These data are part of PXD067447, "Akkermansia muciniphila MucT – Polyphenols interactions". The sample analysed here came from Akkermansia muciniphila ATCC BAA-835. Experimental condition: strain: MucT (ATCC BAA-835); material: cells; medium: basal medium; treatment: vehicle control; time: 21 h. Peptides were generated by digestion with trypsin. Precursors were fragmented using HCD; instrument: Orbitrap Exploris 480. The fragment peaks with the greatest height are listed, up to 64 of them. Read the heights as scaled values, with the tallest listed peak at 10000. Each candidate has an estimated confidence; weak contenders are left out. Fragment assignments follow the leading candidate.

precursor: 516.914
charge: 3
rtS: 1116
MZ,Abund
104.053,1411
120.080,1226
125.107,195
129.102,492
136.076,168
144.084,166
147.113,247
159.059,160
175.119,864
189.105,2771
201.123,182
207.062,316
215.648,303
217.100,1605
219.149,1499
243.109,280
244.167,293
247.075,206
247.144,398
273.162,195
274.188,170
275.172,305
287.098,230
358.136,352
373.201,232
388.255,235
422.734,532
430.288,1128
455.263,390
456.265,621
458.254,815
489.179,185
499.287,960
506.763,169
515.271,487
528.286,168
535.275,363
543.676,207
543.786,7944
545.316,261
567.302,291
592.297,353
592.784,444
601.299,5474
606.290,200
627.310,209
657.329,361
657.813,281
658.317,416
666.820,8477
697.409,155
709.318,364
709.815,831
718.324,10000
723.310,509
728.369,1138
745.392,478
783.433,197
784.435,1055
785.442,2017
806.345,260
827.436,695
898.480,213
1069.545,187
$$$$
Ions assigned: imm(M) 104.053, y1 175.119, a2 189.105, y3(2+) 215.648, b2 217.100, int GNA 243.109, int MD 247.075, y4(2+) 273.162, y2 274.188, int DGN 287.098, int DGNA 358.136, y6(2+) 373.201, y7(2+) 422.734, y3 430.288, y8(2+) 458.254, y9-17(2+) 506.763, y9(2+) 515.271, y4-17 528.286, y10-17(2+) 535.275, y10(2+) 543.786, y4 545.316, y11-18(2+) 592.297, y11-17(2+) 592.784, y11(2+) 601.299, y5-17 657.329, y12-18(2+) 657.813, y12-18(2+) 13C 658.317, y12(2+) 666.820, y13-18(2+) 709.318, y13-17(2+) 709.815, y13(2+) 718.324, y6-17 728.369, y6 745.392, y7-17 827.436, y8-17 898.480, y10-17 1069.545
Candidate sequences: {"LCMDGNAVAEDRVR": 0.99}
Modifications: none
Formula: C61H105N21O22S2
Calculated monoisotopic mass: 1547.7184 Da
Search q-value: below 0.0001
Species: Akkermansia muciniphila
Order not fixed by the main ion series: A9-E10